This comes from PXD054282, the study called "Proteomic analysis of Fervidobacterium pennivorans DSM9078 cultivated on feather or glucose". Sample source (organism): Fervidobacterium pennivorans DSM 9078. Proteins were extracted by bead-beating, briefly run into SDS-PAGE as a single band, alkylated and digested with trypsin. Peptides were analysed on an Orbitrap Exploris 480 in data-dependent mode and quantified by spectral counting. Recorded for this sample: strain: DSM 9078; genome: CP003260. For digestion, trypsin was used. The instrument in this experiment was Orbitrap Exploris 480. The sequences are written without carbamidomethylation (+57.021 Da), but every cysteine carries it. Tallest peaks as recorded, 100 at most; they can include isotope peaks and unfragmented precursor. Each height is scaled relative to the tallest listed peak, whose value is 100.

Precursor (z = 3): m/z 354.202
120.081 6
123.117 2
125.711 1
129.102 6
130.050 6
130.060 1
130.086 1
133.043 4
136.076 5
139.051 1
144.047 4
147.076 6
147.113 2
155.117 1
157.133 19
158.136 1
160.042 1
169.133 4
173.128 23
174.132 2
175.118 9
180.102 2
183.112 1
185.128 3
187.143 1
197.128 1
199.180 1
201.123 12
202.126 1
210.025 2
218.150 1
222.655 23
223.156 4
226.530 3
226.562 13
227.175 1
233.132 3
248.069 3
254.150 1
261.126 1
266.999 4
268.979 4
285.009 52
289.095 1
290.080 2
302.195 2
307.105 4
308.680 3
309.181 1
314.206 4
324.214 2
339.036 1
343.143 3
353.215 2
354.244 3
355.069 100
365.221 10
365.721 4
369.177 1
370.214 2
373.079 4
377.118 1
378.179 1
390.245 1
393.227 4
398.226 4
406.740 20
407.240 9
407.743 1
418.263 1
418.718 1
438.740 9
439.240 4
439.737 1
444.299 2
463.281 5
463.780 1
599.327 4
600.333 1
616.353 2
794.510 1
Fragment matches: a2 at 157.133; a2 M+1 at 158.136; y1 at 175.118; b2 at 185.128; y3 2+ at 222.655; y3 2+ M+1 at 223.156; y5 2+ at 308.680; y5 2+ M+1 at 309.181; y6 2+ at 365.221; y6 2+ M+1 at 365.721; y7-CH4SO 2+ at 406.740; y7-CH4SO 2+ M+1 at 407.240; y7-CH4SO 2+ M+2 at 407.743; y7 2+ at 438.740; y7 2+ M+1 at 439.240; y3 at 444.299; y5-NH3 at 599.327; y5-NH3 M+1 at 600.333; y5 at 616.353
Putative peptide: ALM(ox)IGDLRR
Assignment confidence: 98%
Formula: C44H81N15O13S | Intensity explained: 28% | Bond coverage: 5 of 8 | Source protein: Acyltransferase 3 domain-containing protein (Ferpe_1858, H9UEG5) | Species: Fervidobacterium pennivorans | Precursor neutral mass: 1059.584 Da